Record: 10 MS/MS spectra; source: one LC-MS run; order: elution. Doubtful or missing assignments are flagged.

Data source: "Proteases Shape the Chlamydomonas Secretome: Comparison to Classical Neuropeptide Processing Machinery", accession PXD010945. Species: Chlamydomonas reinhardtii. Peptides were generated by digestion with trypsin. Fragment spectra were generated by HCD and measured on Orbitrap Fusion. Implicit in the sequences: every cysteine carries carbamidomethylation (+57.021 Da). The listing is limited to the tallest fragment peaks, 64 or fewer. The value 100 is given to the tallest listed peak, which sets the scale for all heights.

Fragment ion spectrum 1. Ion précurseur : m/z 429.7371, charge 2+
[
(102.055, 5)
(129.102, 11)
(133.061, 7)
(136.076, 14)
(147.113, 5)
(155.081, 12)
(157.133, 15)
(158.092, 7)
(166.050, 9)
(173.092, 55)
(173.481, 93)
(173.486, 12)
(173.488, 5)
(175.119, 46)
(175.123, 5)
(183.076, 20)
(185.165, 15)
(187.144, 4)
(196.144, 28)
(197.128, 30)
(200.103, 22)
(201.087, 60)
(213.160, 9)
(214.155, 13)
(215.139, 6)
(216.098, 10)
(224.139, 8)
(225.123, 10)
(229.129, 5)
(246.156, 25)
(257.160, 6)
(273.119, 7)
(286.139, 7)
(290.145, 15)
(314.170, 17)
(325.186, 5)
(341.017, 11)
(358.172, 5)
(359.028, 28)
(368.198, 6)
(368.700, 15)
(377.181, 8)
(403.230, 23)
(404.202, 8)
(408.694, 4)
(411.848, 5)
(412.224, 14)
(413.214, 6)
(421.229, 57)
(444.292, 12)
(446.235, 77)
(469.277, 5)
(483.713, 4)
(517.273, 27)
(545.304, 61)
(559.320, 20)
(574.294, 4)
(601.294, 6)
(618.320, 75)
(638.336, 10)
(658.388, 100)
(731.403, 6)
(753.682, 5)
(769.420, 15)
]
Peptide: AELVAEAR - very strong, 99%
Calculated monoisotopic mass: 857.4607 Da; Precursor error: -1.2 ppm; Backbone bonds with an ion: 5 of 7; Measured neutral mass: 857.460 Da
Fragment assignments:
658.388,y6+
446.235,y4+
545.304,y5+
201.087,b2+
173.092,a2+
175.119,y1+
246.156,y2+
183.076,b2-H2O+
314.170,b3+
185.165,LV-CO internal
769.420,y7-H2O+
213.160,LV internal
158.092,y1-NH3+
102.055,imm E
229.129,y2-NH3+
358.172,y3-NH3+
Likely also present: QLTNLDR (2+), giving y2+ 290.145, y3+ 403.230, y4+ 517.273, y5+ 618.320, y6+ 731.403

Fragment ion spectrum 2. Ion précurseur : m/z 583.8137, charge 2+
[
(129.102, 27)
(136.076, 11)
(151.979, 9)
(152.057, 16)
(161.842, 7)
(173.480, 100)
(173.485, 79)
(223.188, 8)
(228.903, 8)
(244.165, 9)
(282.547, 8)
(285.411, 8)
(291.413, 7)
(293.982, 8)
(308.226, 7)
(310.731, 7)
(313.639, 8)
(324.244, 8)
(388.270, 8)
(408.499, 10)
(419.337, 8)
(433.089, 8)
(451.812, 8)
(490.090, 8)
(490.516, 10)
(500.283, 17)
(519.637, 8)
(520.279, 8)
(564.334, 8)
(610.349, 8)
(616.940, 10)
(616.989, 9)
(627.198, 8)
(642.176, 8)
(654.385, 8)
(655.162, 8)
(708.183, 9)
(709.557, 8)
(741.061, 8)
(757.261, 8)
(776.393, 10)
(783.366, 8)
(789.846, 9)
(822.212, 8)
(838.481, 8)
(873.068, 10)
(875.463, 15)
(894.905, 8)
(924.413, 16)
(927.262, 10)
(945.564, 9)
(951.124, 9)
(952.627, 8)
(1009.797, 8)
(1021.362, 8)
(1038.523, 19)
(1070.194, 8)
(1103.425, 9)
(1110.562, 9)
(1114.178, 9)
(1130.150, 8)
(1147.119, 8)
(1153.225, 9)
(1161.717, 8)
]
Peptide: KYVFEPNAAK - strong, 90%
Calculated monoisotopic mass: 1165.6132 Da; Precursor error: -0.3 ppm; Backbone bonds with an ion: 4 of 9; Measured neutral mass: 1165.613 Da
Fragment assignments:
129.102,y1-H2O+
1038.523,y9+
500.283,y5+
875.463,y8+
136.076,imm Y
776.393,y7+

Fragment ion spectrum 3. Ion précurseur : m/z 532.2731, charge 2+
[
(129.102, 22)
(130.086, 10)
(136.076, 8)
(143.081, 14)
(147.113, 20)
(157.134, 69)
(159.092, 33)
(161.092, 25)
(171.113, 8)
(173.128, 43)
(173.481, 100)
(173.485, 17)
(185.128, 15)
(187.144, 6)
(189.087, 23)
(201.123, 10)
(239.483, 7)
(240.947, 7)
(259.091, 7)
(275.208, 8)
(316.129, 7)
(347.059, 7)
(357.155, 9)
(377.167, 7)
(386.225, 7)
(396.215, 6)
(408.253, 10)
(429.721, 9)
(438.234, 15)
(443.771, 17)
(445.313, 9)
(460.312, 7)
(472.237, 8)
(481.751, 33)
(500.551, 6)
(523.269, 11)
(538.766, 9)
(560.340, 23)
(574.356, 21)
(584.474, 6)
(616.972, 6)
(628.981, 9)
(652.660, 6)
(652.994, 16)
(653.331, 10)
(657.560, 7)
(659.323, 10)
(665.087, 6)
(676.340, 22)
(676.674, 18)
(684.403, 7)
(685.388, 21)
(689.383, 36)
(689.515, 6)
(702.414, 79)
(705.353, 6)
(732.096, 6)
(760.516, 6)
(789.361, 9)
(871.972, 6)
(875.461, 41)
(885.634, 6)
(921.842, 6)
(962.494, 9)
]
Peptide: TSWEDGLKK - very strong, 99%
Calculated monoisotopic mass: 1062.5346 Da; Precursor error: -2.7 ppm; Backbone bonds with an ion: 7 of 8; Measured neutral mass: 1062.532 Da
Fragment assignments:
875.461,y7+
689.383,y6+
159.092,imm W
481.751,y8++
161.092,a2+
560.340,y5+
189.087,b2+
129.102,y1-H2O+
147.113,y1+
438.234,y7++
523.269,parent-H2O++
130.086,y1-NH3+
445.313,y4+
429.721,y7-NH3++
962.494,y8+
357.155,b3-H2O+
275.208,y2+

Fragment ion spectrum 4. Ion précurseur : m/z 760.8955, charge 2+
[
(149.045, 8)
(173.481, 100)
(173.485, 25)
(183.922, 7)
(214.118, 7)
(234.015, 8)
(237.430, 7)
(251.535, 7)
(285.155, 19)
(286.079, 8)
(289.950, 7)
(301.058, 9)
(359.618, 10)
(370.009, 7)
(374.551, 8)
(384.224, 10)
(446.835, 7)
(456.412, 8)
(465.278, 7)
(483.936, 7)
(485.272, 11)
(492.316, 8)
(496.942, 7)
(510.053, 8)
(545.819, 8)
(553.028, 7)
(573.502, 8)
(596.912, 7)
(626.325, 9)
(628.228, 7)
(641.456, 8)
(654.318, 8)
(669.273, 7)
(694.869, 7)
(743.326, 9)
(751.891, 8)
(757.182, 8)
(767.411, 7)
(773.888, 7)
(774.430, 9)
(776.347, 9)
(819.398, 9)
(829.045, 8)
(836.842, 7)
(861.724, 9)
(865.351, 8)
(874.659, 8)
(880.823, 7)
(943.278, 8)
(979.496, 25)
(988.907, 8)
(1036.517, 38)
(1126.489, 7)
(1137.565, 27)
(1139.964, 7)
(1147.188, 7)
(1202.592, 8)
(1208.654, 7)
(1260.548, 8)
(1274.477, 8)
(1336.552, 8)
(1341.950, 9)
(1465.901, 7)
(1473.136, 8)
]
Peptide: AVNVTGPGGAAPEGAPR - strong, 90%
Calculated monoisotopic mass: 1519.7743 Da; Precursor error: +1.4 ppm; Backbone bonds with an ion: 5 of 16; Measured neutral mass: 1519.776 Da
Fragment assignments:
1036.517,y12+
1137.565,y13+
979.496,y11+
285.155,b3+
485.272,b5+
384.224,b4+
626.325,y6+
751.891,parent-H2O++

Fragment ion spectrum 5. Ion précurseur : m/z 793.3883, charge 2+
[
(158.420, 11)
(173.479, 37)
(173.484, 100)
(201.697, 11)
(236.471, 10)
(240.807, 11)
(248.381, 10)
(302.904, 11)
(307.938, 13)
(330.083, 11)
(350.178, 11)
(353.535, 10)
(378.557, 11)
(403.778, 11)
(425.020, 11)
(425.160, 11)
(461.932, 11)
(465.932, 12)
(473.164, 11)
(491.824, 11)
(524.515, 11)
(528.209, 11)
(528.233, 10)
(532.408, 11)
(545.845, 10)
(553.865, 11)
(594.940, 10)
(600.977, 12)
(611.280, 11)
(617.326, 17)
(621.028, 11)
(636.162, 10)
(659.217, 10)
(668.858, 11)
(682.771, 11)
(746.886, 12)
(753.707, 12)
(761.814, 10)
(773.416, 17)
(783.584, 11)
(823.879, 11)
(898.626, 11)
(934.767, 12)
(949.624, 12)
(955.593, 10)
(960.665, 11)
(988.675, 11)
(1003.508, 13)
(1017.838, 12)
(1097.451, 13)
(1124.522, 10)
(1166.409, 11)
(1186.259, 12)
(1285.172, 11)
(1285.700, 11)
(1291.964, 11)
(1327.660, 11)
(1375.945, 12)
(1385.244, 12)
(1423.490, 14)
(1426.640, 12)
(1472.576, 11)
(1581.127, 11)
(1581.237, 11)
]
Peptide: (-17.03)-QLATGETEGVEGAVNK - weak, 60%
Measured neutral mass: 1584.762 Da
Fragment assignments:
617.326,y6+
773.416,y8+
1003.508,y10+

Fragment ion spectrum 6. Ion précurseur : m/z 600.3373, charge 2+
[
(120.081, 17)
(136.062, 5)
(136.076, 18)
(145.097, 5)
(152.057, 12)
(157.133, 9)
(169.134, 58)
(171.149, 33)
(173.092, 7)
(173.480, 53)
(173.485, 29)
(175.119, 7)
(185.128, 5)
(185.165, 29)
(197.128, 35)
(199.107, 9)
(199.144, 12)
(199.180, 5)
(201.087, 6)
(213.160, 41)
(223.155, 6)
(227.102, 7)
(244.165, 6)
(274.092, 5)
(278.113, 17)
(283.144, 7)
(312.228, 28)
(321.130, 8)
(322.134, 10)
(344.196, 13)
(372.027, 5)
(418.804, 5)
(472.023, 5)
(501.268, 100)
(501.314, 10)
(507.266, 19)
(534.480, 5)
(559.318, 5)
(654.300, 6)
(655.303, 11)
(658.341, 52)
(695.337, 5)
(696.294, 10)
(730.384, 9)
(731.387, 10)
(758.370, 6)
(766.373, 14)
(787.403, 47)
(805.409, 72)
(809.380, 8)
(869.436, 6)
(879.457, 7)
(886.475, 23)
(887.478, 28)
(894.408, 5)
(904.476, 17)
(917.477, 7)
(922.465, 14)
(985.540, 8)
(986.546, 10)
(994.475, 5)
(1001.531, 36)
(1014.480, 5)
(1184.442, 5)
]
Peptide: VVPVFPTDTPK - very strong, 99%
Calculated monoisotopic mass: 1198.6598 Da; Precursor error: +0.2 ppm; Backbone bonds with an ion: 5 of 10; Measured neutral mass: 1198.660 Da
Fragment assignments:
501.268,y9++
805.409,y7+
658.341,y6+
787.403,y7-H2O+
1001.531,y9+
171.149,a2+
886.475,y8-H2O+
120.081,imm F
904.476,y8+
344.196,PVF internal
199.144,b2+
244.165,y2+
Likely also present: VLVVGGGDGGVLR (2+), giving y1+ 175.119, b2+ 213.160, b3+ 312.228, y5+ 501.314, y8+ 730.384, y11+ 985.540

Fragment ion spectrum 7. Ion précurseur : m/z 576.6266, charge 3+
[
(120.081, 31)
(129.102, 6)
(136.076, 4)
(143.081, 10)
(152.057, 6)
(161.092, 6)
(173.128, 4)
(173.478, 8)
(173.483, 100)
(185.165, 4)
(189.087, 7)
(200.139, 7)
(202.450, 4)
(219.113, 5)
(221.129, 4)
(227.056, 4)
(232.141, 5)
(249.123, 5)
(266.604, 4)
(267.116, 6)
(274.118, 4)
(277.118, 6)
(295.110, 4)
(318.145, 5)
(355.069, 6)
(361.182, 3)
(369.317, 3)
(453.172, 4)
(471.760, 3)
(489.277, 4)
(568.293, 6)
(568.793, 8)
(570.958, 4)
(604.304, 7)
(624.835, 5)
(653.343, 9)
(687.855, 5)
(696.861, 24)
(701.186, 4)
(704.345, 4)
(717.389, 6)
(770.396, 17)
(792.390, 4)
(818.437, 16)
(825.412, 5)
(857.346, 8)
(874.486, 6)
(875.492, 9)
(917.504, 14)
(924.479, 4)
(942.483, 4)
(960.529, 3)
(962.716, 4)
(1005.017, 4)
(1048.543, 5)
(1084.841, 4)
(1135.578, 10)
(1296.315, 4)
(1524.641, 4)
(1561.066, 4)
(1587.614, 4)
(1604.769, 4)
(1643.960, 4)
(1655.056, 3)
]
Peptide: STFSGISMVTLDKEGR - very strong, 99%
Calculated monoisotopic mass: 1726.8560 Da; Precursor error: +1.1 ppm; Backbone bonds with an ion: 13 of 15; Measured neutral mass: 1726.858 Da
Fragment assignments:
120.081,imm F
696.861,y13++
770.396,y14++
818.437,y7+
917.504,y8+
1135.578,y10+
653.343,y12++
568.793,y10++ isotope
189.087,b2+
604.304,y5+
161.092,a2+
717.389,y6+
568.293,y10++
1048.543,y9+
624.835,y11++
687.855,y13-H2O++
318.145,b3-H2O+
232.141,y2+
489.277,y4+
361.182,y3+

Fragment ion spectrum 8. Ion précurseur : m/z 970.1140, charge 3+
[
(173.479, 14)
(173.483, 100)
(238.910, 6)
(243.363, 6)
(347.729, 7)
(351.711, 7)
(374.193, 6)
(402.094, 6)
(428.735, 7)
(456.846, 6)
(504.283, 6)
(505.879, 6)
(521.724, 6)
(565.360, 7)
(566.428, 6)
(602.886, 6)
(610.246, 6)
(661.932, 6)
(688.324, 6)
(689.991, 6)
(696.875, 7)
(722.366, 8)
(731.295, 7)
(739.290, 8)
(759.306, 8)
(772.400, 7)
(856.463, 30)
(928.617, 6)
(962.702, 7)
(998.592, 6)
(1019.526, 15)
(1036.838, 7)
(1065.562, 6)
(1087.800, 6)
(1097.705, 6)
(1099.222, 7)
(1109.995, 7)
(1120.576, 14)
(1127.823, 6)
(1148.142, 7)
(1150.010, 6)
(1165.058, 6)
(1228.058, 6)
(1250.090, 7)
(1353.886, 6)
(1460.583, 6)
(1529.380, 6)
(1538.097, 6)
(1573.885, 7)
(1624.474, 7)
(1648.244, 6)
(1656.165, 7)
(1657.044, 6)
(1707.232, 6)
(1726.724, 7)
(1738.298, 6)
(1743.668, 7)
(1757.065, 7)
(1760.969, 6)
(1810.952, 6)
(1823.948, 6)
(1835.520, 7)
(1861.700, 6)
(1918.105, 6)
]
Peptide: (+42.01)-SDHEVETFESADAGASLTYPQQAGTVR - strong, 90%
Calculated monoisotopic mass: 2907.3159 Da; Precursor error: +1.5 ppm; Backbone bonds with an ion: 7 of 26; Measured neutral mass: 2907.320 Da
Fragment assignments:
856.463,y8+
1019.526,y9+
1120.576,y10+
739.290,b6+
759.306,b14++
428.735,y8++
610.246,b5+
1460.583,b13+

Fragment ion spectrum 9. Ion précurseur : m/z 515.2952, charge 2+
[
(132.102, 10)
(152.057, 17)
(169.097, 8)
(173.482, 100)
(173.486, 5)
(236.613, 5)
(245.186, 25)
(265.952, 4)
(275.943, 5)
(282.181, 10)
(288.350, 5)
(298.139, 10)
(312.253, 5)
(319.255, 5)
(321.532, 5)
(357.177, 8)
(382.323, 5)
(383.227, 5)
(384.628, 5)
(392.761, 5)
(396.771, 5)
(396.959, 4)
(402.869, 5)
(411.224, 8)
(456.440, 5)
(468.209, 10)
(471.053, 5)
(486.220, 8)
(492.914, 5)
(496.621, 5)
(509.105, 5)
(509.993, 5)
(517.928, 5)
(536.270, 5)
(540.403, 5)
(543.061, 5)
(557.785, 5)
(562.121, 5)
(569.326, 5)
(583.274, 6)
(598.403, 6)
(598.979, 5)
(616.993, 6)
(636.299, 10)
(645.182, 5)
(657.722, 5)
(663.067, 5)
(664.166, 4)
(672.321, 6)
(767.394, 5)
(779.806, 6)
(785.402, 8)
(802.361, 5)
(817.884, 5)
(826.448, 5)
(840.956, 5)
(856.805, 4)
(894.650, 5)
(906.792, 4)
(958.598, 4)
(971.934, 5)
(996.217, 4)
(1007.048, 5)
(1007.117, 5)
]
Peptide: ESVSTPAIIL - strong, 90%
Calculated monoisotopic mass: 1028.5754 Da; Precursor error: +0.5 ppm; Backbone bonds with an ion: 3 of 9; Measured neutral mass: 1028.576 Da
Fragment assignments:
245.186,y2+
132.102,y1+
298.139,b3-H2O+
486.220,b5-H2O+
785.402,b8+
583.274,b6-H2O+
672.321,b7+
767.394,b8-H2O+

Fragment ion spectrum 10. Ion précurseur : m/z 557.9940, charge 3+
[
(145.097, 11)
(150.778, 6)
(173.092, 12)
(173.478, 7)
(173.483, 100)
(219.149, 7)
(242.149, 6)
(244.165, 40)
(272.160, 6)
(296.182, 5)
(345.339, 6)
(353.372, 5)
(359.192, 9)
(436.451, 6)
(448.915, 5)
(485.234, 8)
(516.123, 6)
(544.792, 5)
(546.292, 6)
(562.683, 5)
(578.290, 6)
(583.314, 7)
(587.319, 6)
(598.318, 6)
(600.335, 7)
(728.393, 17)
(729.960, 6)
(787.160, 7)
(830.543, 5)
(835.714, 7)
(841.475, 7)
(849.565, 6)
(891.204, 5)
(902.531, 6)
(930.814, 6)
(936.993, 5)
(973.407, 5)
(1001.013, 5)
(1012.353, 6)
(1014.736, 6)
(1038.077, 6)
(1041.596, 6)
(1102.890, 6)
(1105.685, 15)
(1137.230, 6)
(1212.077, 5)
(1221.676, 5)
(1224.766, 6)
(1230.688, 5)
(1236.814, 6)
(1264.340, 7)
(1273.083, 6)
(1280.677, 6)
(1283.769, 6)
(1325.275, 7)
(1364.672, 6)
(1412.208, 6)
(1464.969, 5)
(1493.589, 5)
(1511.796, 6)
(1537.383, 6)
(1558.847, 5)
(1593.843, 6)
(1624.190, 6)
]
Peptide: TAVFVLSILQQLDPK - very strong, 99%
Calculated monoisotopic mass: 1670.9607 Da; Precursor error: -0.3 ppm; Backbone bonds with an ion: 8 of 14; Measured neutral mass: 1670.960 Da
Fragment assignments:
244.165,y2+
728.393,y6+
173.092,b2+
145.097,a2+
359.192,y3+
485.234,QQLD internal
583.314,y5-NH3+
841.475,y7+
600.335,y5+
1041.596,y9+
272.160,b3+